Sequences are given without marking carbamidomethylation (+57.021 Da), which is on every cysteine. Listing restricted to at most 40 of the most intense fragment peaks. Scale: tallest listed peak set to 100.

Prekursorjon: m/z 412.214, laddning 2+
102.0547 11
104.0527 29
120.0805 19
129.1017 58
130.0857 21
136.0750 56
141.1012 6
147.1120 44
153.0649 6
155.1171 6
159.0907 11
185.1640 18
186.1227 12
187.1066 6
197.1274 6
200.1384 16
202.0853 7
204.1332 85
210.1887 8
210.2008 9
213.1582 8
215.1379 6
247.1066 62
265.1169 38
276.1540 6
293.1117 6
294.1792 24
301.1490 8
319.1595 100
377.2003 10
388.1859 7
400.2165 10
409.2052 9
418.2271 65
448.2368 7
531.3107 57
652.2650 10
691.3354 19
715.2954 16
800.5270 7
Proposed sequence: EYLVDGK
Assignment confidence: very strong, 99%
Close rivals: none
Molecular formula: C37H58N8O13 | Calculated monoisotopic mass: 822.4123 Da | Share of listed intensity explained: 67% | Backbone bonds with an ion: 5 of 6 | Observed mass: 822.413 Da
Peak labels: 319.1595 is y_3; 204.1332 is y_2; 418.2271 is y_4; 129.1017 is y_1-18; 531.3107 is y_5; 136.0750 is imm. Y; 147.1120 is y_1; 265.1169 is a_2; 130.0857 is y_1-17; 185.1640 is LV-28 internal; 186.1227 is y_2-18; 102.0547 is a_1; 400.2165 is y_4-18; 301.1490 is y_3-18; 213.1582 is LV internal; 388.1859 is b_3-18; 293.1117 is b_2; 187.1066 is y_2-17

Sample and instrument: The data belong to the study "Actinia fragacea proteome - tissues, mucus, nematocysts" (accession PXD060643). Sample from Actinia fragacea. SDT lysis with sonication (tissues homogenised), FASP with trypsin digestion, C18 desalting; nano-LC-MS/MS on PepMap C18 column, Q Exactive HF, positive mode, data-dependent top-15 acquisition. Sample details: extract: SDT buffer protein extract, trypsin digest. Digestion of the proteins employed trypsin. The mass spectrometer used for acquisition was Q Exactive HF.